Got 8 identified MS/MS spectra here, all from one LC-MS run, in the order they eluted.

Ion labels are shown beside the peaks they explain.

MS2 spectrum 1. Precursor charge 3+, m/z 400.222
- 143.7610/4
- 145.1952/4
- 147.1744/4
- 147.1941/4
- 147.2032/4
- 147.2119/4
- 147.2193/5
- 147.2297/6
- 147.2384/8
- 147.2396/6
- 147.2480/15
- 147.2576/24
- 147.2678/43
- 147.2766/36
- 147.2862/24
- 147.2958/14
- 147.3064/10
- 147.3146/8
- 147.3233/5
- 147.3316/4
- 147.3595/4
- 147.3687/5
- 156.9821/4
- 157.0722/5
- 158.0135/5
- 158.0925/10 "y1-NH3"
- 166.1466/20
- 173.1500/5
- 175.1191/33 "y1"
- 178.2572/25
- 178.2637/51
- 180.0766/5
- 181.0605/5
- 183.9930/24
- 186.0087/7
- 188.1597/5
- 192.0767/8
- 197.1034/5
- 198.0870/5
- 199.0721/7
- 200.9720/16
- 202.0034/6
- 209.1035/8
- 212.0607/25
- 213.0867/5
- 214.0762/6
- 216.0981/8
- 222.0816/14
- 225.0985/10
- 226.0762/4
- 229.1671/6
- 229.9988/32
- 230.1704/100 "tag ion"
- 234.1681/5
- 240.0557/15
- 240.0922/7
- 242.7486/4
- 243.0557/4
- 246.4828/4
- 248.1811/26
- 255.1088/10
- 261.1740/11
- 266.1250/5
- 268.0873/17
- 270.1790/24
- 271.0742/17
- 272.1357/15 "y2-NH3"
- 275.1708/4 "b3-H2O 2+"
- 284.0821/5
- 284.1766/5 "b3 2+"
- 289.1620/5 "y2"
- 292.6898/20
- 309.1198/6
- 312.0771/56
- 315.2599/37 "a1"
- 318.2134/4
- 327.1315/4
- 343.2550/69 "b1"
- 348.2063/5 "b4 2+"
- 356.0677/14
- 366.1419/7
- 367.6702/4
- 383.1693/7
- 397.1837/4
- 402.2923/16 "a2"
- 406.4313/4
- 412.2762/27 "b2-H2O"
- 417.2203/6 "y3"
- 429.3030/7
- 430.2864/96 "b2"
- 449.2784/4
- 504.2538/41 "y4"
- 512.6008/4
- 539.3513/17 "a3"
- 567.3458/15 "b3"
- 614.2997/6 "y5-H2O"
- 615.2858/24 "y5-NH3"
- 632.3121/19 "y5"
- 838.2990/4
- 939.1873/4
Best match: [TMT6plex]-ISHQSQNR
Assignment confidence: 0.99

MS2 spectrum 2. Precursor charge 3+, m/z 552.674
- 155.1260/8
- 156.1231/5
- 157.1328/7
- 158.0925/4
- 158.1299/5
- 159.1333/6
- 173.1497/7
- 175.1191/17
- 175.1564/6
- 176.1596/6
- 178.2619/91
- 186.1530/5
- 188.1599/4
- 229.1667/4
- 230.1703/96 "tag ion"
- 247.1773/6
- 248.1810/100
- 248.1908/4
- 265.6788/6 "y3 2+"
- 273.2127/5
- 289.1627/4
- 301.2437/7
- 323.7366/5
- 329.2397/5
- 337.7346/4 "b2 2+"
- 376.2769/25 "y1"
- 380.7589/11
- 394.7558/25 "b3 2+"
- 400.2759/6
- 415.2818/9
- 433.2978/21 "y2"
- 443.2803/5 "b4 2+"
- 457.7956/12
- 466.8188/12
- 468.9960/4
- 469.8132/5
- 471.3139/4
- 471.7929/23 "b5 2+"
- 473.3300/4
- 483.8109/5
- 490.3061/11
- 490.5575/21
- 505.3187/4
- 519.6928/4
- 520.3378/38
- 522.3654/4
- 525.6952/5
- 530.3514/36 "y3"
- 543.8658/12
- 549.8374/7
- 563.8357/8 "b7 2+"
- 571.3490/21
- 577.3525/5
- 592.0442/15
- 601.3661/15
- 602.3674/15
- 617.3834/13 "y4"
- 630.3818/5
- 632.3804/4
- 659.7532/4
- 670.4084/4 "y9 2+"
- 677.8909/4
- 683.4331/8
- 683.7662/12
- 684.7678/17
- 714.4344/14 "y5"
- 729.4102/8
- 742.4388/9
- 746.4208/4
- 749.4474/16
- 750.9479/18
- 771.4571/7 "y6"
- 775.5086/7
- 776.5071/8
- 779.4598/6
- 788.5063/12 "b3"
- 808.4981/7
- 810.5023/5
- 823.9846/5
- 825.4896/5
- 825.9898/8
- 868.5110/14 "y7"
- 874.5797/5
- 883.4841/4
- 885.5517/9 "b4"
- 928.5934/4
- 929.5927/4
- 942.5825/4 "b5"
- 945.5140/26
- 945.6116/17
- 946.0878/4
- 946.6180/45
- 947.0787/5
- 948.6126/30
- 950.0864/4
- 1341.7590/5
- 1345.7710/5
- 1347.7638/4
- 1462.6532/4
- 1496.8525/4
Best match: [TMT6plex]-SK[TMT6plex]NPGPSPGK[TMT6plex]
Assignment confidence: 0.99

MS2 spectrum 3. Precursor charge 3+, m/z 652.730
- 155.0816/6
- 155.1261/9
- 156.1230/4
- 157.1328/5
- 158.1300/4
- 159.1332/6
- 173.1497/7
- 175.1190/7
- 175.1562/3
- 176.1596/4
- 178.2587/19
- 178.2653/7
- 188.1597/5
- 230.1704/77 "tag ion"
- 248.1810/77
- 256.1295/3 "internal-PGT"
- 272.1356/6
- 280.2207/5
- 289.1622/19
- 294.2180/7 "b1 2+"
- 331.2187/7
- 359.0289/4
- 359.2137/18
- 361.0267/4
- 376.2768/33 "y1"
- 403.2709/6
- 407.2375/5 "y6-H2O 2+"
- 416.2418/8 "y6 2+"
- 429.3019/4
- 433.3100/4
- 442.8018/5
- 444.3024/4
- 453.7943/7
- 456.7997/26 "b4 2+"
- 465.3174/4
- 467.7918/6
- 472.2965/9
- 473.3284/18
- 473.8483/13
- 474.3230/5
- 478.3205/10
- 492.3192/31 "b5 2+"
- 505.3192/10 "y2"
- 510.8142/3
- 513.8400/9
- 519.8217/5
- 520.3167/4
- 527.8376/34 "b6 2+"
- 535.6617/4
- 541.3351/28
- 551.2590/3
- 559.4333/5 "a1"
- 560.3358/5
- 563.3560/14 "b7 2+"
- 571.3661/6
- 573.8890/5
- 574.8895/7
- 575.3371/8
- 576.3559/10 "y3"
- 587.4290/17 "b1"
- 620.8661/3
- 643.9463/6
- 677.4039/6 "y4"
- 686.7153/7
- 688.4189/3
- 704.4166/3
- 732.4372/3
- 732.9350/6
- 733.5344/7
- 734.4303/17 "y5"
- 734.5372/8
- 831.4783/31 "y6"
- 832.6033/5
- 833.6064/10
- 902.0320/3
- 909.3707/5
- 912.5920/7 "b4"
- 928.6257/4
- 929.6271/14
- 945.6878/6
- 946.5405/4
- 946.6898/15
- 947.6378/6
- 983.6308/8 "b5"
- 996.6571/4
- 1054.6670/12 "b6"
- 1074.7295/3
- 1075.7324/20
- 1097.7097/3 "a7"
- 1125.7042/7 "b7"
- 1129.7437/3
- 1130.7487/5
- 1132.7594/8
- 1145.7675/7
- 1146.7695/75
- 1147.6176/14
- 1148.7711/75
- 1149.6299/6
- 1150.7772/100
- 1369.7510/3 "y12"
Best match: [TMT6plex]-K[TMT6plex]PVEAAAPGTAEK[TMT6plex]
Assignment confidence: 0.99

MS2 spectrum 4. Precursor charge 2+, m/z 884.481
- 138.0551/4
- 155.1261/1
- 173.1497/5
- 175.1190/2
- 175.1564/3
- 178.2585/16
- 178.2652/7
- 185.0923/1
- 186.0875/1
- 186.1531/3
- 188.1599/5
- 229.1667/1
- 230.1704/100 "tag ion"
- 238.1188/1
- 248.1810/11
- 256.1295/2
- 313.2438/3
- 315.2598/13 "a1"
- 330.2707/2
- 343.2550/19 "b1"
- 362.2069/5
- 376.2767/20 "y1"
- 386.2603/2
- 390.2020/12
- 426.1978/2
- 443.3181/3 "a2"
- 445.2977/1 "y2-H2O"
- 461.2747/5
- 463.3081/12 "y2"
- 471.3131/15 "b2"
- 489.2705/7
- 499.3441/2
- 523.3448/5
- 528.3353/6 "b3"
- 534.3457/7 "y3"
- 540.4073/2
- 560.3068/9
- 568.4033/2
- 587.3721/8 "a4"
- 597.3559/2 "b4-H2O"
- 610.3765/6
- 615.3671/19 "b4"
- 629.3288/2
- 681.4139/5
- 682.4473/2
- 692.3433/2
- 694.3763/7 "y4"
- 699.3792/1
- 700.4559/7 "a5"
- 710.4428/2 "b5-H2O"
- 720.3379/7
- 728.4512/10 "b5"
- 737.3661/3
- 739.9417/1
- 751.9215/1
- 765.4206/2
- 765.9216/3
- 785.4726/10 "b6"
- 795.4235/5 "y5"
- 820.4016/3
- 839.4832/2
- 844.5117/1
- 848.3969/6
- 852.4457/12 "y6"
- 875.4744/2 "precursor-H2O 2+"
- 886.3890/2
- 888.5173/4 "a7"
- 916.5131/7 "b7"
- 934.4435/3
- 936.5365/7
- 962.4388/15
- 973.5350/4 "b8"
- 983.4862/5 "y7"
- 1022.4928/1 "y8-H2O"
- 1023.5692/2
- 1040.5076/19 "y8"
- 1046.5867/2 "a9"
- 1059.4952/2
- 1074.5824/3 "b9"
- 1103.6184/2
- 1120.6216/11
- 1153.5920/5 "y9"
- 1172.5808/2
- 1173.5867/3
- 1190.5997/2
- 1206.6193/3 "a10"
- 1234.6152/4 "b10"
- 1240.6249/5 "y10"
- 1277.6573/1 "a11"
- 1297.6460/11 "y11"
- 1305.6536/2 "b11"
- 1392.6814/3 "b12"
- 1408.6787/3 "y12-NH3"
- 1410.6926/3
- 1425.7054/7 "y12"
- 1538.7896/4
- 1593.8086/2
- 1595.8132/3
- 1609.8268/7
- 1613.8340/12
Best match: [TMT6plex]-LQGSIGMGTC[Carbamidomethyl]ASK[TMT6plex]
Assignment confidence: 0.99

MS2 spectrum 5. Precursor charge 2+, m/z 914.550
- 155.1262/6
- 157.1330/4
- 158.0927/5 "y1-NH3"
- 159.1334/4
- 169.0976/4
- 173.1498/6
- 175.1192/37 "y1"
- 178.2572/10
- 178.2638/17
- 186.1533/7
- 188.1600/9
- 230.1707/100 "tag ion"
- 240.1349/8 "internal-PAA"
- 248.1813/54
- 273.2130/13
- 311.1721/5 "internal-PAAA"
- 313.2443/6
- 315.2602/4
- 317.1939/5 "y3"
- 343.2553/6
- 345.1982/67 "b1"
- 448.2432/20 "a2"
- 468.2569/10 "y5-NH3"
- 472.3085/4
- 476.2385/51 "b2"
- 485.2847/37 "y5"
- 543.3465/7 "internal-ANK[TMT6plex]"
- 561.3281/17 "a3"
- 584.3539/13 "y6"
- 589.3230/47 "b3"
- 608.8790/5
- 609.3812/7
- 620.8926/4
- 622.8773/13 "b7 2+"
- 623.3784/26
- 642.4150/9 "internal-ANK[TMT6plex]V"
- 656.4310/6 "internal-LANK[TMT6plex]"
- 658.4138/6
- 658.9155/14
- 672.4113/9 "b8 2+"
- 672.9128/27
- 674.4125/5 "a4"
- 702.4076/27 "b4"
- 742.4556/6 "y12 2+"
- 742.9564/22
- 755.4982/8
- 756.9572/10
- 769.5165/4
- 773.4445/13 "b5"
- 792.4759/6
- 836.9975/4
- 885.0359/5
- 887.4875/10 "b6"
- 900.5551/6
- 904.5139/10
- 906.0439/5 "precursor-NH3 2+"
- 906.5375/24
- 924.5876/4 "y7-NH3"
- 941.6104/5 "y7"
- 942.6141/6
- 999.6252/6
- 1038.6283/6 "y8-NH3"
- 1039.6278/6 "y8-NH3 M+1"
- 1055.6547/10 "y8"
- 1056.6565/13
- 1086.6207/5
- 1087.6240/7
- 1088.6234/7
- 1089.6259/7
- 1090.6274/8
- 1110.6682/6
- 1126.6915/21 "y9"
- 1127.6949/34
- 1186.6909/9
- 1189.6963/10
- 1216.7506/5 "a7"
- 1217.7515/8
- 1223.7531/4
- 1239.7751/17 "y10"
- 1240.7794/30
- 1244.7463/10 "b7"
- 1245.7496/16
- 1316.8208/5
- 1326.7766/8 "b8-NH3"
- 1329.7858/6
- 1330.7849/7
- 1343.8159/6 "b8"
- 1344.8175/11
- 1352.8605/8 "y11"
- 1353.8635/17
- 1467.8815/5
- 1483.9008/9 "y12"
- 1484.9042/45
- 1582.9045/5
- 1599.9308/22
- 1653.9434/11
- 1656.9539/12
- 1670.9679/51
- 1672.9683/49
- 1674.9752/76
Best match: [TMT6plex]-DMLLANK[TMT6plex]VPAAAR
Assignment confidence: 0.99

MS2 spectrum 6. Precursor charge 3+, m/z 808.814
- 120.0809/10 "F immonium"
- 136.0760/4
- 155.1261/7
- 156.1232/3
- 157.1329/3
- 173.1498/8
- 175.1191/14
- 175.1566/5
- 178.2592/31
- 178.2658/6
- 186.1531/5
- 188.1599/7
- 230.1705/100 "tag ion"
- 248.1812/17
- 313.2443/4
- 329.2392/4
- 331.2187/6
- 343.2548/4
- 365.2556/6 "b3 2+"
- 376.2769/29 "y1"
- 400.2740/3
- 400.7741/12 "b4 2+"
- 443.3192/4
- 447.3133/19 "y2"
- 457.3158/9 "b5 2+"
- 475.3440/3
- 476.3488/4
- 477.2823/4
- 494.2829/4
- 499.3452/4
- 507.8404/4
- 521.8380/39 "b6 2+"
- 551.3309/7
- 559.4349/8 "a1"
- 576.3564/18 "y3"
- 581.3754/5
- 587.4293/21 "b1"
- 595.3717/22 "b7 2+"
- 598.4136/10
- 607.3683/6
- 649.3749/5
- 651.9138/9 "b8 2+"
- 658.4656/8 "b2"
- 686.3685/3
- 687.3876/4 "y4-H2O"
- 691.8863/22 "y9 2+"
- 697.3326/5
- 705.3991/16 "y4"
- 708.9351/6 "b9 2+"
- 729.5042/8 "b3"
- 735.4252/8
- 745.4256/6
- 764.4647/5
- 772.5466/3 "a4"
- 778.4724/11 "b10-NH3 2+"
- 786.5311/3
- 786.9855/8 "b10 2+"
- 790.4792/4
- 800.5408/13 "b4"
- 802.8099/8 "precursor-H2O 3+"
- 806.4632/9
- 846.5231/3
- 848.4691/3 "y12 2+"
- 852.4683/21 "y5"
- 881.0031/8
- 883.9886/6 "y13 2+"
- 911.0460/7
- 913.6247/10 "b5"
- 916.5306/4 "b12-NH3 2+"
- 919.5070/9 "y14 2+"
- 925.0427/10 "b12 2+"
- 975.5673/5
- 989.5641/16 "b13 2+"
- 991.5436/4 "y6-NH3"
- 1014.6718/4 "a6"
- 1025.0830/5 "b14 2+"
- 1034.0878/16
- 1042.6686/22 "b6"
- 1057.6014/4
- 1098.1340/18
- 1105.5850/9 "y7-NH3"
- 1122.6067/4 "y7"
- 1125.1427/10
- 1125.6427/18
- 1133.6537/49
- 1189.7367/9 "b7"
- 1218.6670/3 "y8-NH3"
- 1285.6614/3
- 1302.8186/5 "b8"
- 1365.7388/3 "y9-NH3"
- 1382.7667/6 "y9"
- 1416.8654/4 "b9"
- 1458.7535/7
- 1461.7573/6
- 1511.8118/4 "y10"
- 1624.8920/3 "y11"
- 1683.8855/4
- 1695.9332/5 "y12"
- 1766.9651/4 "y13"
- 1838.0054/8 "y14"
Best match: [TMT6plex]-K[TMT6plex]AAALEFLNRFEEAK[TMT6plex]
Assignment confidence: 0.99

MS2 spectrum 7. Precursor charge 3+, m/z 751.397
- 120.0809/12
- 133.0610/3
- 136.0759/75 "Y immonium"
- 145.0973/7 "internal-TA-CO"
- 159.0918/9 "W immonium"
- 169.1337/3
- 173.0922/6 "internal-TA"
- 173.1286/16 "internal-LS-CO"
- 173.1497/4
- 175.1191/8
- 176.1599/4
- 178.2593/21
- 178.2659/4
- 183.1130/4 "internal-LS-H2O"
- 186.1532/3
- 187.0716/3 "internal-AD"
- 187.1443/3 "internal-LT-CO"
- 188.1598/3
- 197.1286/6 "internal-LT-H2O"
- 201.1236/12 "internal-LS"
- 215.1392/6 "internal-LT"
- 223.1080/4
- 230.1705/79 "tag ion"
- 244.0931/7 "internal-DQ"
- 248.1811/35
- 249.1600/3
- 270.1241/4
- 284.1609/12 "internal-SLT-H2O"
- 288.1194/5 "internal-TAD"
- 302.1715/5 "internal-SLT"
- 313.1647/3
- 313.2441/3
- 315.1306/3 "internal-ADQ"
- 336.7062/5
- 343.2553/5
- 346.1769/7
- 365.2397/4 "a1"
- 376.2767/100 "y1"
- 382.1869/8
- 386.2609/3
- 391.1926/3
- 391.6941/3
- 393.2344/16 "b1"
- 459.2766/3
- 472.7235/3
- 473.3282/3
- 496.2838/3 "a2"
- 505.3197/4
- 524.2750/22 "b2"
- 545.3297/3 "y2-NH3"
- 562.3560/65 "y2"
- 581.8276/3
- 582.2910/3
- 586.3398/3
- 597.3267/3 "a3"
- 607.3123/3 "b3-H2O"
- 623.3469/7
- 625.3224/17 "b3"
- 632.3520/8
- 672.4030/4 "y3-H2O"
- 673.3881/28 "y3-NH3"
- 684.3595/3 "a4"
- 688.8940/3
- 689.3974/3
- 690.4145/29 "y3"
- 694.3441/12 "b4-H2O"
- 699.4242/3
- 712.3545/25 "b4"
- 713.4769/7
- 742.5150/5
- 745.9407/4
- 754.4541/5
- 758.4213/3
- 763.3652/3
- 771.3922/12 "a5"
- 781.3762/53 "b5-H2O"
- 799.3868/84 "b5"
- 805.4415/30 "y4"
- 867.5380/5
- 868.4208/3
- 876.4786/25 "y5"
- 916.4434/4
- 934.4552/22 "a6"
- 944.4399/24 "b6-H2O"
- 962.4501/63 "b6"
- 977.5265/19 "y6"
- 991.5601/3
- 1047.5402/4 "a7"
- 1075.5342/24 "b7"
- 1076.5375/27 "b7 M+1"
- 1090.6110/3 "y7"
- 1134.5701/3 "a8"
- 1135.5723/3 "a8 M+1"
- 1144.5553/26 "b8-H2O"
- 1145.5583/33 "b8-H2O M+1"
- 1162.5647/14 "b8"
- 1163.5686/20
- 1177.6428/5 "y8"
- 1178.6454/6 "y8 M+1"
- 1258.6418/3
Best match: [TMT6plex]-YMTSSYLSLTADQWK[TMT6plex]
Assignment confidence: 0.99

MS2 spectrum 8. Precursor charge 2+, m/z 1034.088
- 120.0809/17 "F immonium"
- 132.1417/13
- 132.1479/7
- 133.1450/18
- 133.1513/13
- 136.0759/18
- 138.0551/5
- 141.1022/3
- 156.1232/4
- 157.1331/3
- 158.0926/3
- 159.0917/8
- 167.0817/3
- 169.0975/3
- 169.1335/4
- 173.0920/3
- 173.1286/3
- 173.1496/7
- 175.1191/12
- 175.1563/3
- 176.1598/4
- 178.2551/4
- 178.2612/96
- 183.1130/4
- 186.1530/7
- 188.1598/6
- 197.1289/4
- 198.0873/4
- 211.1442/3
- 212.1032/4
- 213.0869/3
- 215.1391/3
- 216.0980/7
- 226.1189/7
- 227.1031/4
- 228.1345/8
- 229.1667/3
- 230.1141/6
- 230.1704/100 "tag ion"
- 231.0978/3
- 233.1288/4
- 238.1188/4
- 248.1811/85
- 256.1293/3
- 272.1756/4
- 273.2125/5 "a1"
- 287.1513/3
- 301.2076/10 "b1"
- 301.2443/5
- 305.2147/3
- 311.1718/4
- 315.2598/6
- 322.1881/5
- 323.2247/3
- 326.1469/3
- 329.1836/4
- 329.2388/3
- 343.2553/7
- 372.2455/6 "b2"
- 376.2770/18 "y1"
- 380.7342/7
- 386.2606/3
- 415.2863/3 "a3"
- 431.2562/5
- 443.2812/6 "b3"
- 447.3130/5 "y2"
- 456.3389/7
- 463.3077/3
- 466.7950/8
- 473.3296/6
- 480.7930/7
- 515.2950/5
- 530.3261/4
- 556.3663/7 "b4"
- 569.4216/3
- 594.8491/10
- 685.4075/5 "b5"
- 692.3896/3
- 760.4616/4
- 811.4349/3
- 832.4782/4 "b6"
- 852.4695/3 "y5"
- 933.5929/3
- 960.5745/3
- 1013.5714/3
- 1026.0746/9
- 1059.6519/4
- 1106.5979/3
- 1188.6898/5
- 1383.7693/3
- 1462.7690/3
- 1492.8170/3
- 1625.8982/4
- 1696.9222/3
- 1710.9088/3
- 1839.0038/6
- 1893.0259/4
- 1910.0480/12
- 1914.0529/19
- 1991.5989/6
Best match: [TMT6plex]-AAALEFLNRFEEAK[TMT6plex]
Assignment confidence: 0.90

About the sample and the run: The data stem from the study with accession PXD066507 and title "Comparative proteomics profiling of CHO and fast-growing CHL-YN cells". Sample source (organism): Cricetulus griseus. Proteins were digested with trypsin. Acquisition: HCD on Orbitrap Fusion Lumos.